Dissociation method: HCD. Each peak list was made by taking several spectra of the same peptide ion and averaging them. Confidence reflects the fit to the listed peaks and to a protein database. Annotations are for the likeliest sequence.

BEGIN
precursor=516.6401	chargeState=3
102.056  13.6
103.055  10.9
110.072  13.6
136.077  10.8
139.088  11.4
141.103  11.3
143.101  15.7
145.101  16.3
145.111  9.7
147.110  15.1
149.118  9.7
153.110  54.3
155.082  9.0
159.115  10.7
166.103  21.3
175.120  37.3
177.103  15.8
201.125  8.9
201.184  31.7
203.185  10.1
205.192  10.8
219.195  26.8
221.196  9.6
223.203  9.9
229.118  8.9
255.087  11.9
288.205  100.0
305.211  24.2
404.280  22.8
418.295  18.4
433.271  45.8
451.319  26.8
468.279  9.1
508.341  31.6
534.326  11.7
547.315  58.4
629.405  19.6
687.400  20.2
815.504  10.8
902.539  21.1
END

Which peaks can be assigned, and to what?
175.120	y1 +R
288.205	y2 +L
629.405	y5 +IID
815.504	y7 +SV
902.539	y8 +S
433.271	b1 +[iTRAQ8plex]-Q
547.315	b2 +N
305.211	cleaved tag

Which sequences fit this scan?
[iTRAQ8plex]-QNVSSVIIDLR
Reliability: 0.99

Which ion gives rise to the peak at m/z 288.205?
For m/z 288.205, the assignment is y2: the last 2 residues (LR), charge 1+.

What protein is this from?
Tail-specific protease (prc, P23865), residues 383 to 393.

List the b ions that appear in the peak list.
b1 and b2.